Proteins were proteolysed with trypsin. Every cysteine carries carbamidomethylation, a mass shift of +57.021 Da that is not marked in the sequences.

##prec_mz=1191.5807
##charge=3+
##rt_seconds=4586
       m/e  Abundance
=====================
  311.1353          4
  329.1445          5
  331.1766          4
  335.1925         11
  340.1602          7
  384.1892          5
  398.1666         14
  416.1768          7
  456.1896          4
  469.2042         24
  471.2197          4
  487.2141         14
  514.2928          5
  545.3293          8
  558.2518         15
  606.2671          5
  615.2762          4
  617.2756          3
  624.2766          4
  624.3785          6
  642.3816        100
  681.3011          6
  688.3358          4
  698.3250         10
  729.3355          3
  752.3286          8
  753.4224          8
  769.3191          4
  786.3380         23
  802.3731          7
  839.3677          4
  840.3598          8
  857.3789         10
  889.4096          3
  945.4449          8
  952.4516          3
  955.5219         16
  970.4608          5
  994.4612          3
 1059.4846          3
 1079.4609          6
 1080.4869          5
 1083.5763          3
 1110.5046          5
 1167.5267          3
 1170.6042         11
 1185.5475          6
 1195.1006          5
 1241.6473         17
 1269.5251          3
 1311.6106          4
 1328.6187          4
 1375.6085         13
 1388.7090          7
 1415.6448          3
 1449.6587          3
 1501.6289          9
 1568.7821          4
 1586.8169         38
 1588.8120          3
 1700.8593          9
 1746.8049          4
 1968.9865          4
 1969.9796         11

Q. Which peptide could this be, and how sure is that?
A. (+42.01)-ATNSAAGNGAIQSPSFSPTANPTFASQGQQPPLTSK
Reliability: secure, 99%

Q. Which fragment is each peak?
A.
b3-H2O 311.1353
b3 329.1445
y3 335.1925
int. PTAN 384.1892
b4-H2O 398.1666
b4 416.1768
b5-H2O 469.2042
b5 487.2141
y5 545.3293
b6 558.2518
b7 615.2762
y6 642.3816
b9 786.3380
b10-H2O 839.3677
b10 857.3789
b11-H2O 952.4516
y9 955.5219
b11 970.4608
y10 1083.5763
y11 1170.6042
b13 1185.5475
y12 1241.6473
y13 1388.7090
y15 1586.8169
y16 1700.8593
y19 1969.9796
Probably co-isolated: FYGAGGAPPGGM(+15.99)PGAAPGGFPGGQPGADSNDGPTVEEVD (3+), giving b7 624.2766, b12 1079.4609, b16 1375.6085, y15 1501.6289